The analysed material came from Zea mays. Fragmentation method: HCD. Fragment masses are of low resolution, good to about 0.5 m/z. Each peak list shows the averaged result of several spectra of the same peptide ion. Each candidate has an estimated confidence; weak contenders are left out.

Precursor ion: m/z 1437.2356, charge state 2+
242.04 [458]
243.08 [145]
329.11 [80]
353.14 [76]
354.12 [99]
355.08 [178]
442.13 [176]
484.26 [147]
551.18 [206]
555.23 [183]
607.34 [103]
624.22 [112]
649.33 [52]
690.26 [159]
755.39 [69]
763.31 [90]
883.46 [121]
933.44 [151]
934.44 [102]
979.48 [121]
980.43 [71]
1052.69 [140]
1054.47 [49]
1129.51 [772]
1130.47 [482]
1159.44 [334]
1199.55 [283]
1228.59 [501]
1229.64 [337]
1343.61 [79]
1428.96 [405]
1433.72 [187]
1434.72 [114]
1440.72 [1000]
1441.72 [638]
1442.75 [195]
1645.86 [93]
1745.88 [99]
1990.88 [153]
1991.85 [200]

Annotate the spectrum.
b_2 (242.04); b_3 (355.08); b_4 (484.26); b_5 (555.23); y_6 (690.26); b_8 (883.46); y_9 (933.44); y_9 13C (934.44); b_9 (980.43); y_20(2+) (1052.69); y_11 (1129.51); y_11 13C (1130.47); y_12 (1228.59); y_12 13C (1229.64); y_13 (1343.61); b_13 (1433.72); b_13 13C (1434.72); y_14 (1440.72); y_14 13C (1441.72); b_15 (1645.86); y_19 (1990.88); y_19 13C (1991.85)

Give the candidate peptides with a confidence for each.
LQLEAQSIPNTTHPDVPVGGEESSVLR, secure

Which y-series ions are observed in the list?
y6, y9, y11, y12, y13, y14, y19 and y20.

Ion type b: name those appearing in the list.
b2, b3, b4, b5, b8, b9, b13 and b15.

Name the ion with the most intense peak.
The signal at m/z 1440.72 is annotated y_14: the last 14 residues (PDVPVGGEESSVLR), charge 1+.

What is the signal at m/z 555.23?
The annotation at m/z 555.23 is b_5, which stands for the first 5 residues (LQLEA), charge 1+.